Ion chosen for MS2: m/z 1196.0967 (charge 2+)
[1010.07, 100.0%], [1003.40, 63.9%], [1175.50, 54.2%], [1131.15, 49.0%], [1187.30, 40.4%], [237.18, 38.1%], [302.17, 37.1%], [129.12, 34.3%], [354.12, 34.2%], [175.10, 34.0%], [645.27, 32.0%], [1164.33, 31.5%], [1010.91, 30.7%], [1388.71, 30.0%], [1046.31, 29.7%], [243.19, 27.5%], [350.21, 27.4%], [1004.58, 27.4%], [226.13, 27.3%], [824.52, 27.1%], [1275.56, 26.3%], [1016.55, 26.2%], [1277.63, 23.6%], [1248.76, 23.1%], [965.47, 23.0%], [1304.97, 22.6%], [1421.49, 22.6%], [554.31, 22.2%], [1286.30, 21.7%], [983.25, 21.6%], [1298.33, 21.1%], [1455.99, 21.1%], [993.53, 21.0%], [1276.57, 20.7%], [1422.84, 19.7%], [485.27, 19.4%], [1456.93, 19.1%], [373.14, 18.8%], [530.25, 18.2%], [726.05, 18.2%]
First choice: MGIAPQQMLFVGDSRN[+0.9840]DIQAAK
Confidence: 30%
Could also be: MGIAPQQMLFVGDSR[+0.9840]NDIQAAK (5%)
Assignments, assuming the first: 530.25 y5+, 645.27 y6+ +D, 1003.40 y9+ +SRN[+0.9840], 1175.50 y11+ +GD, 1421.49 y13+ +FV, 1010.07 y18++, 302.17 b3+ +MGI, 373.14 b4+ +A, 726.05 b7+ +PQQ, 1388.71 b13+, 129.12 y1-H2O+, 824.52 y15-H2O++, 1187.30 precursor-H2O++, 1004.58 y9+ iso1

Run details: The digest was prepared with trypsin. The spectra come from Orbitrap Fusion, and fragmentation was by HCD. Fragment masses are of low resolution, good to about 0.5 m/z.